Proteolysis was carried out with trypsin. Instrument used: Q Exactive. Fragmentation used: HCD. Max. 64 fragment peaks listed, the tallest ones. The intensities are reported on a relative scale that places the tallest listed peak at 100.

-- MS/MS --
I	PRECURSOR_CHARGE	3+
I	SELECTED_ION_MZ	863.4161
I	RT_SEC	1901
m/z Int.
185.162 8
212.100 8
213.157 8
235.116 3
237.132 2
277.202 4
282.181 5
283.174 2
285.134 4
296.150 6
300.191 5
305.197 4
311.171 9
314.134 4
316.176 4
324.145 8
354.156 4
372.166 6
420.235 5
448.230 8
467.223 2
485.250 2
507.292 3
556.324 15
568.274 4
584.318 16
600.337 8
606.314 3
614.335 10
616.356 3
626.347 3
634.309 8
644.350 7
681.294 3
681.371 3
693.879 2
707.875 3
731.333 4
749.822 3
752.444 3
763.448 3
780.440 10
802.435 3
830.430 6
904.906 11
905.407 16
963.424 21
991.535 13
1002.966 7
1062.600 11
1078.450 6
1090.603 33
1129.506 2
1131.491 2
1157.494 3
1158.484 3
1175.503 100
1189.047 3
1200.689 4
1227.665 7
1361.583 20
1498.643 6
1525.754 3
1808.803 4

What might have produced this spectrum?
VLSFHPVPNVHWPDTMYTYER, near certain

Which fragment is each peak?
185.162 (a2), 213.157 (b2), 282.181 (b3-H2O), 285.134 (int FH), 296.150 (int HW-CO), 300.191 (b3), 311.171 (int VPN), 314.134 (int PDT), 324.145 (int HW), 354.156 (int SFH-H2O), 372.166 (int SFH), 448.230 (int PNVH), 467.223 (y3), 485.250 (int LSFH), 507.292 (int PVPNV), 556.324 (a5), 568.274 (y4), 584.318 (b5), 614.335 (b11++), 634.309 (int PNVHW), 644.350 (int PVPNVH), 681.294 (y10++), 681.371 (b6), 731.333 (y5), 749.822 (y11++), 752.444 (a7), 780.440 (b7), 904.906 (y14++), 905.407 (y14++ M+1), 963.424 (y7), 991.535 (b9), 1002.966 (y16++), 1078.450 (y8), 1090.603 (b10), 1157.494 (y9-H2O), 1158.484 (y9-NH3), 1175.503 (y9), 1227.665 (b11), 1361.583 (y10), 1498.643 (y11), 1808.803 (y14)

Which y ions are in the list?
y3, y4, y5, y7, y8, y9, y10, y11, y14 and y16.